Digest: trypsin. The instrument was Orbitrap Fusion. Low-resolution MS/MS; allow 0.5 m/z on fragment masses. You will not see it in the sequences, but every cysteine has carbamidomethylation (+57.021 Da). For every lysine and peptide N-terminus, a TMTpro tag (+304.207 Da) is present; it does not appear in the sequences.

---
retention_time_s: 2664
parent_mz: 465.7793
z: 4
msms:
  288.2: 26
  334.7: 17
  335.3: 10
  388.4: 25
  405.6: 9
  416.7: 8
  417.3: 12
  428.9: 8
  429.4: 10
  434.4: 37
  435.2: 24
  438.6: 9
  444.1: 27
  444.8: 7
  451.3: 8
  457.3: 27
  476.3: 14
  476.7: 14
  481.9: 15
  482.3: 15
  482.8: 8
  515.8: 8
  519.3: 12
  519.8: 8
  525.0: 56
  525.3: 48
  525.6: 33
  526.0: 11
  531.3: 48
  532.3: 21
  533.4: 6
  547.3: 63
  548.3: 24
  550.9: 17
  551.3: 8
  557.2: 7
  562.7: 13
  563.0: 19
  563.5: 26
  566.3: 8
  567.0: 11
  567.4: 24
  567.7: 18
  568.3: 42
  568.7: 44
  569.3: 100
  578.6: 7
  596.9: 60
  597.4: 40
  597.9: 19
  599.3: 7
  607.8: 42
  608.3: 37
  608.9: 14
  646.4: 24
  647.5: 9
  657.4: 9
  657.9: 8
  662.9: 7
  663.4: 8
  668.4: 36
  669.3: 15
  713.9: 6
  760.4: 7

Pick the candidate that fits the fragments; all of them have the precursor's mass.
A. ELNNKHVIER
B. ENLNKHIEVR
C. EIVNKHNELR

C, peptide EIVNKHNELR.

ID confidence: very strong
Peak identities:
- y2, 288.2
- y3, 417.3
- y4, 531.3
- y5, 668.4
- y5++, 334.7
- y6++, 550.9
- y7++, 607.8
- y8++, 657.4
- b1, 434.4
- b2, 547.3
- b3, 646.4
- b4, 760.4
- b5++, 596.9
- b8+++, 525.3
- a2, 519.3
- y4 iso1, 532.3
- b2 iso1, 548.3
- b3 iso1, 647.5
- y5 iso1, 669.3